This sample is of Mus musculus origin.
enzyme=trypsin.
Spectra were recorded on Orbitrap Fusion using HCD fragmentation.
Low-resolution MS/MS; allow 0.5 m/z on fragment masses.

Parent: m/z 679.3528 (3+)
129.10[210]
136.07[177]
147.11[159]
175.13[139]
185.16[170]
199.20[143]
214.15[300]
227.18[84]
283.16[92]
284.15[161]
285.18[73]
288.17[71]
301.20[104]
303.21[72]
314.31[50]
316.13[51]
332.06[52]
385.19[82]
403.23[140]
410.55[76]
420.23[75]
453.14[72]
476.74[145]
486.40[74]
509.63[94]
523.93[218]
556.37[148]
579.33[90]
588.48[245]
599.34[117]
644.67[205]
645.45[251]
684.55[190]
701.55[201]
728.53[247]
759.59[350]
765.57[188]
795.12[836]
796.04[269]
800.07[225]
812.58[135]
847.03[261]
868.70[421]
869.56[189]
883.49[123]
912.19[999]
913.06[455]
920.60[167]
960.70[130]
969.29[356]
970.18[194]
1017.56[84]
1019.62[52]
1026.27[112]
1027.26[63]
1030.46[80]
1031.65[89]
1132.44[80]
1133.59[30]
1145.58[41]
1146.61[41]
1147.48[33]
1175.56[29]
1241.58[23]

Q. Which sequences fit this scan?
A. VNSFACLRQPSQGPTFGVK
Conf.: 99%

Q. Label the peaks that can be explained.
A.
129.10,y1-H2O
147.11,y1
214.15,b2
283.16,b3-H2O
284.15,b3-NH3
301.20,b3
303.21,y3
420.23,a4
509.63,y10²⁺
759.59,y14²⁺
795.12,y15²⁺
868.70,y16²⁺
912.19,y17²⁺
920.60,y9
969.29,y18²⁺
1017.56,y10
1019.62,b9
1145.58,y11

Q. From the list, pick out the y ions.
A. y1, y3, y9, y10, y11, y14, y15, y16, y17 and y18.

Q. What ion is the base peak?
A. m/z 912.19: y17²⁺, the last 17 residues (SFACLRQPSQGPTFGVK), charge 2+.